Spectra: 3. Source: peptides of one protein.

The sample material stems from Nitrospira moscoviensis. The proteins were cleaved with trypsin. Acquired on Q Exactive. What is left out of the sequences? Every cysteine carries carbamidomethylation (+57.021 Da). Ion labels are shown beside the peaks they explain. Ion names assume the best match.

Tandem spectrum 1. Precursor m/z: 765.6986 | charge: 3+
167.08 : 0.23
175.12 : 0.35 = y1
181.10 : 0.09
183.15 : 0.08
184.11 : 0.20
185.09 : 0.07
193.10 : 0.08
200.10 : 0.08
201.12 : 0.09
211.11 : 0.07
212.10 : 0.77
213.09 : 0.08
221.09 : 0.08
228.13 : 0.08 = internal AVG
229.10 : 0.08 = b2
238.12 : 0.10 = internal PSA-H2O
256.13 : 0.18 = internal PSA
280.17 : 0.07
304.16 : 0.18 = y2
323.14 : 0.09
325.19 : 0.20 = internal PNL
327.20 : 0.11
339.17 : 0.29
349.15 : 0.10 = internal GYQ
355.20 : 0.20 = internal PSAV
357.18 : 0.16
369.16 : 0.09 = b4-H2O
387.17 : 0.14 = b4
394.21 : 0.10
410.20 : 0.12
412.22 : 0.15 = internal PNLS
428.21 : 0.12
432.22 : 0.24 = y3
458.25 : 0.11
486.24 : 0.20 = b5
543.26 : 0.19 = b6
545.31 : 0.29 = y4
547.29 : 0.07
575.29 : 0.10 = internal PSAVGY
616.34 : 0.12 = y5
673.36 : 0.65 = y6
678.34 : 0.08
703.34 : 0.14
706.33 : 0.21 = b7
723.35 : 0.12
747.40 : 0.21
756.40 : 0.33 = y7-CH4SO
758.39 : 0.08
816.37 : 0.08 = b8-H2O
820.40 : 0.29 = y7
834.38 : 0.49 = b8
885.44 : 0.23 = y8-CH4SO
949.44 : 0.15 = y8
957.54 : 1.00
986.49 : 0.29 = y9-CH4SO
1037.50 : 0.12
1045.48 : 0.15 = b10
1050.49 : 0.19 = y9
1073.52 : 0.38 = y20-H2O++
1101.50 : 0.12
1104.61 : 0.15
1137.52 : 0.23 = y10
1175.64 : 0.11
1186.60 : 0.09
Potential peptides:
1) MPSAVGYQPNLSTEM(+15.99)GALQER	0.99

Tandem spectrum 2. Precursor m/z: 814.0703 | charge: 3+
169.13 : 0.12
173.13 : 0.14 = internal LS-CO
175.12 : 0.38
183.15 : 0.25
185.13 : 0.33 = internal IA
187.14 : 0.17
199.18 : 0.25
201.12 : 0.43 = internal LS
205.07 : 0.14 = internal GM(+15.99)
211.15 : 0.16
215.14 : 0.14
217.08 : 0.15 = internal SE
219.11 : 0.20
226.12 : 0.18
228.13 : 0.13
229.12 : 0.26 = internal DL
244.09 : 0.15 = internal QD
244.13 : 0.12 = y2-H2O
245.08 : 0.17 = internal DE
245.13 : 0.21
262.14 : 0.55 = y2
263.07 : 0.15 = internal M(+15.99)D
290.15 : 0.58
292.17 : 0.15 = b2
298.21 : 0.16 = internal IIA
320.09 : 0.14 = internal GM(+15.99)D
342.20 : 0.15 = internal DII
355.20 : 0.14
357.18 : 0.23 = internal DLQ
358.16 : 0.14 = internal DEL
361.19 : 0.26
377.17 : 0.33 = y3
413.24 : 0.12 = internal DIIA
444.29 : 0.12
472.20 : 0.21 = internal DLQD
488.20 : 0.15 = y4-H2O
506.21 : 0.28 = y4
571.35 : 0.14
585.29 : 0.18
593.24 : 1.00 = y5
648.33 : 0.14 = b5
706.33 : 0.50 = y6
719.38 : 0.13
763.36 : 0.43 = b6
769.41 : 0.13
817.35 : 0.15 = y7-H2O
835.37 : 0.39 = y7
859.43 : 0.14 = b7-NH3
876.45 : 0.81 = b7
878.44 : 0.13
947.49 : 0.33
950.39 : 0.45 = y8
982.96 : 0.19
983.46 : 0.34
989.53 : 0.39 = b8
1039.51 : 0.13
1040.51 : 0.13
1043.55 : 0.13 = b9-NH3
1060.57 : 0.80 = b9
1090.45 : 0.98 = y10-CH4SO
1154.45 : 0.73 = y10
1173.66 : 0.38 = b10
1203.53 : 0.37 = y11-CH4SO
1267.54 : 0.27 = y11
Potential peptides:
1) YKDLQDIIAILGM(+15.99)DELSEDDK	0.99

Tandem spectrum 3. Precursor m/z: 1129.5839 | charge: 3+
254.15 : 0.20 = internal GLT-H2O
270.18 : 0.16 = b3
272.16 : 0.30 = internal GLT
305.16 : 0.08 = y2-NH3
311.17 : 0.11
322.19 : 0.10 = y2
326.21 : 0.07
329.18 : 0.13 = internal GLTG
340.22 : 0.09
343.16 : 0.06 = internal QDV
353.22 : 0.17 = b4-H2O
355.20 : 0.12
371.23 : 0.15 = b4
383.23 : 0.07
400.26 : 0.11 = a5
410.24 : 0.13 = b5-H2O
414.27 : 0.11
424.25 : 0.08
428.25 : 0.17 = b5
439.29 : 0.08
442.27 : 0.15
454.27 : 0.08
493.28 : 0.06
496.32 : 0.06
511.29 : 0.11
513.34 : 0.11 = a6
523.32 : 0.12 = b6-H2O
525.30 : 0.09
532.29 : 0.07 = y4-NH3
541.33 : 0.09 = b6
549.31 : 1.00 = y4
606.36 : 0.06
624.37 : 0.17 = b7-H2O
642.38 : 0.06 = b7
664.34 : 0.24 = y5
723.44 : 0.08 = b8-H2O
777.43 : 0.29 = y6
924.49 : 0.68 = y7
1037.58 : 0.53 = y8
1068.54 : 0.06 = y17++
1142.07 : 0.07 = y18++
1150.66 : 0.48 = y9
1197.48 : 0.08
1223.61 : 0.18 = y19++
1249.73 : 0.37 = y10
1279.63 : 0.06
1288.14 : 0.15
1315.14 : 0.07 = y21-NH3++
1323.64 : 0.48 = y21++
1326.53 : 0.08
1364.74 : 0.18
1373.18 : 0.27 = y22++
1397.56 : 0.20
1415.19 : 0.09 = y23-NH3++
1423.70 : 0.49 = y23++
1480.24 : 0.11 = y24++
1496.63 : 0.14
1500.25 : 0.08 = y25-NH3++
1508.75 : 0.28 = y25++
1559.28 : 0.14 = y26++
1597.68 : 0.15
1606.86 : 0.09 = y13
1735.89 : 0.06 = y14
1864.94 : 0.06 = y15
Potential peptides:
1) VGLTGLTVAEYFRDEENQDVLLFIDNIFR	0.99

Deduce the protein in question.
ATP synthase subunit beta (atpD, A0A0K2G7Z8).

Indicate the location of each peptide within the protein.
VGLTGLTVAEYFRDEENQDVLLFIDNIFR (235-263), MPSAVGYQPNLSTEMGALQER (278-298), YKDLQDIIAILGMDELSEDDK (384-404).

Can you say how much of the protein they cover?
Residues covered: 71; residues in the protein: 480; coverage: 15%.